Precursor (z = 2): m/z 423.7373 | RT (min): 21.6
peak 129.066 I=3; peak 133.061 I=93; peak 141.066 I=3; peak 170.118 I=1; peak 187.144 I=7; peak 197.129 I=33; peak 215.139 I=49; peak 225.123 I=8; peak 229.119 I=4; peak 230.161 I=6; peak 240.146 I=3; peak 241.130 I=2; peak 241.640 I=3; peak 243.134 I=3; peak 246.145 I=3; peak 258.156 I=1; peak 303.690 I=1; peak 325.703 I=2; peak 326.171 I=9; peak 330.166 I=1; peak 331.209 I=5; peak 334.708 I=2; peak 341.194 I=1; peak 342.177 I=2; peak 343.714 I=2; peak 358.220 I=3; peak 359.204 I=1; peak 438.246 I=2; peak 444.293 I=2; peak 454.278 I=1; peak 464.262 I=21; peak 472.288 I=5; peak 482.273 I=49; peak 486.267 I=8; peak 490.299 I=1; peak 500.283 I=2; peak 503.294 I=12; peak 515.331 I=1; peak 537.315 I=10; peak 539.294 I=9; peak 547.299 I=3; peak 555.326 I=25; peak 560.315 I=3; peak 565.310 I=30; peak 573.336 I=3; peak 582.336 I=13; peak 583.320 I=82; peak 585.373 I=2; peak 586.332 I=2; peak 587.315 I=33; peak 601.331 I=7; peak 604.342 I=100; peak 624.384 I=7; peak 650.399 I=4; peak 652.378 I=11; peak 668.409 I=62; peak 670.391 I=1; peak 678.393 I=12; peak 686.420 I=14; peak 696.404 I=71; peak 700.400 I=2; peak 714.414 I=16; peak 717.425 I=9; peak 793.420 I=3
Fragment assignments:
- 133.061: y1
- 246.145: y2
- 503.294: y4
- 604.342: y5
- 717.425: y6
- 243.134: b2
- 500.283: b4
- 601.331: b5
- 714.414: b6
- 229.119: y2-NH3
- 330.166: y3-NH3
- 486.267: y4-NH3
- 586.332: y5-H2O
- 587.315: y5-NH3
- 700.400: y6-NH3
- 225.123: b2-H2O
- 326.171: b3-H2O
- 482.273: b4-H2O
- 241.640: b4-H2O 2+
- 583.320: b5-H2O
- 696.404: b6-H2O
- 215.139: a2
- 472.288: a4
- 573.336: a5
- 686.420: a6
- 230.161: internal-TR-CO
- 240.146: internal-TR-H2O
- 258.156: internal-TR
- 341.194: internal-TRT-H2O
- 359.204: internal-TRT
ID: ELTRTLN
Probability correct: 99%
Error: -0.7 ppm
Intensity explained: 67%
Source protein: Large ribosomal subunit protein uL6 (rplF, P0AG57)
Location: 32-38
Organism: Escherichia coli
Observed mass: 845.460 Da
Specificity: one end was not made by the enzyme
Order not fixed by the main ion series: none

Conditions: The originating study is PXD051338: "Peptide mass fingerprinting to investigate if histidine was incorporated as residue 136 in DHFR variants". Species of origin: Escherichia coli. Sample conditions: material: SDS-PAGE gel band of in vitro translated DHFR (PURE system); extract: in-gel Asp-N digest. Protease: Asp-N. Spectra were acquired on Orbitrap Exploris 480.